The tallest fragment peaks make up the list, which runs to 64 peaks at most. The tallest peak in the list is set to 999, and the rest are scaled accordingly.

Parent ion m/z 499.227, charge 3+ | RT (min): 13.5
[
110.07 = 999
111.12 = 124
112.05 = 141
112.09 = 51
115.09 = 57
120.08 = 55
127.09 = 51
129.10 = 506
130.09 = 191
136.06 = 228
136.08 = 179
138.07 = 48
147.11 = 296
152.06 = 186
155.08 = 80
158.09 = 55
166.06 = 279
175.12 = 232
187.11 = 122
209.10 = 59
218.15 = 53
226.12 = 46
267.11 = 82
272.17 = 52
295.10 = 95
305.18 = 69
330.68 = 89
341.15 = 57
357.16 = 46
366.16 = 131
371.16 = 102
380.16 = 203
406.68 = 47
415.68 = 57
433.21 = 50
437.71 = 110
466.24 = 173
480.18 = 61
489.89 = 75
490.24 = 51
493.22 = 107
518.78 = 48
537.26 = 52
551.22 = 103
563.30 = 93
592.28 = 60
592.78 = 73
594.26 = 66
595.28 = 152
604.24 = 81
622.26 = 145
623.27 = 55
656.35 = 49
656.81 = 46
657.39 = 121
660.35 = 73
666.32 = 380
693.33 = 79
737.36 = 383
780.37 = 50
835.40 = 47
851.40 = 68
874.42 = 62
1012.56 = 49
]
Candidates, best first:
  (+27.99)-HEQGAAHAAEGYAR, probability 80%
Measured neutral mass: 1494.659 Da
Fragment assignments:
[
110.07 = 999 = imm(H)
111.12 = 124 = unassigned
112.05 = 141 = unassigned
112.09 = 51 = imm(R-NH3)
115.09 = 57 = unassigned
120.08 = 55 = unassigned
127.09 = 51 = unassigned
129.10 = 506 = unassigned
130.09 = 191 = unassigned
136.06 = 228 = unassigned
136.08 = 179 = imm(Y)
138.07 = 48 = a1
147.11 = 296 = unassigned
152.06 = 186 = unassigned
155.08 = 80 = unassigned
158.09 = 55 = y1-NH3
166.06 = 279 = b1
175.12 = 232 = y1
187.11 = 122 = unassigned
209.10 = 59 = internal AH
218.15 = 53 = unassigned
226.12 = 46 = unassigned
267.11 = 82 = a2
272.17 = 52 = unassigned
295.10 = 95 = b2
305.18 = 69 = unassigned
330.68 = 89 = unassigned
341.15 = 57 = unassigned
357.16 = 46 = unassigned
366.16 = 131 = unassigned
371.16 = 102 = b7-H2O²⁺
380.16 = 203 = b7²⁺
406.68 = 47 = b8-H2O²⁺
415.68 = 57 = b8²⁺
433.21 = 50 = unassigned
437.71 = 110 = y8²⁺
466.24 = 173 = y4
480.18 = 61 = b4
489.89 = 75 = unassigned
490.24 = 51 = unassigned
493.22 = 107 = precursor-H2O³⁺
518.78 = 48 = unassigned
537.26 = 52 = y11²⁺
551.22 = 103 = b5
563.30 = 93 = unassigned
592.28 = 60 = y12-H2O²⁺
592.78 = 73 = y12-NH3²⁺
594.26 = 66 = a6
595.28 = 152 = y5
604.24 = 81 = b6-H2O
622.26 = 145 = b6
623.27 = 55 = unassigned
656.35 = 49 = unassigned
656.81 = 46 = y13-H2O²⁺
657.39 = 121 = unassigned
660.35 = 73 = unassigned
666.32 = 380 = y6
693.33 = 79 = unassigned
737.36 = 383 = y7
780.37 = 50 = unassigned
835.40 = 47 = unassigned
851.40 = 68 = unassigned
874.42 = 62 = y8
1012.56 = 49 = unassigned
]

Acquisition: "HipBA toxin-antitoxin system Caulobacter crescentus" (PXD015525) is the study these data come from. The analysed material came from Caulobacter vibrioides NA1000. The peptides come from proteins digested with trypsin. Precursors were fragmented using HCD; instrument: Q Exactive.